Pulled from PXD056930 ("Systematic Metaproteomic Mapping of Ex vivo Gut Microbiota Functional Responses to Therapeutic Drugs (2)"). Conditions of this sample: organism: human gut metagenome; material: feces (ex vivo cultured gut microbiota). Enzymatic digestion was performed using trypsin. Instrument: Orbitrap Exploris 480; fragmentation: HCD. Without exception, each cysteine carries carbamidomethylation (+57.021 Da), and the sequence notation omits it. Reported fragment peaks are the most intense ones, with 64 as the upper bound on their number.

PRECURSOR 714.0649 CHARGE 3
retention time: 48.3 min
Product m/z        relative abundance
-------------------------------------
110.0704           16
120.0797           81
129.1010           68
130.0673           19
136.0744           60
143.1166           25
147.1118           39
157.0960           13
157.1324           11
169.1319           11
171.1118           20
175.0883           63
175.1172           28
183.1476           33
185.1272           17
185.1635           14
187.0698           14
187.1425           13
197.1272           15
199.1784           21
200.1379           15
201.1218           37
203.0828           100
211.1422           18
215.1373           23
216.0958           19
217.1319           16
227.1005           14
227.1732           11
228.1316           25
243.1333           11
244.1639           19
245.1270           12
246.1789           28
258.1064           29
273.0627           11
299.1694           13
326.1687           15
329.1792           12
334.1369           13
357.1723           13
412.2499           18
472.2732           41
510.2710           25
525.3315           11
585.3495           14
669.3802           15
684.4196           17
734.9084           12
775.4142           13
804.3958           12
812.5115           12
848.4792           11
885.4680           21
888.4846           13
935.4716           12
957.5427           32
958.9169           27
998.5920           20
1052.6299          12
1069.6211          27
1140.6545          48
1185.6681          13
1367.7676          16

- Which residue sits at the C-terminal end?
  Lysine, K.

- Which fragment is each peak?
  147.1118 = y1 +K, 246.1789 = y2 +V, 472.2732 = y4 +PE, 585.3495 = y5 +L, 812.5115 = y7 +VK, 998.5920 = y9 +AD, 1069.6211 = y10 +A, 1140.6545 = y11 +A, 1367.7676 = y13 +NI, 734.9084 = y14^2 +T, 203.0828 = b2 +MA, 129.1010 = y1-H2O, 228.1316 = y4-NH3^2, 175.0883 = a2, 258.1064 = int. GEA, 299.1694 = int. NIA, 326.1687 = int. PEV, 329.1792 = int. LTN, 357.1723 = int. AVGE

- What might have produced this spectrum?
  MAVGEALTNIAAADVKLPEVK
How sure: near certain, 99%

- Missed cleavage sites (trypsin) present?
  Count: 1. Location: after K16.

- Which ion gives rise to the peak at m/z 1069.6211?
  The signal at m/z 1069.6211 is annotated y10: the last 10 residues (AADVKLPEVK), charge 1+.

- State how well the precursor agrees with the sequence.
  That is an error of +5.6 ppm, since the calculated m/z is 714.0609.

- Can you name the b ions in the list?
  b2.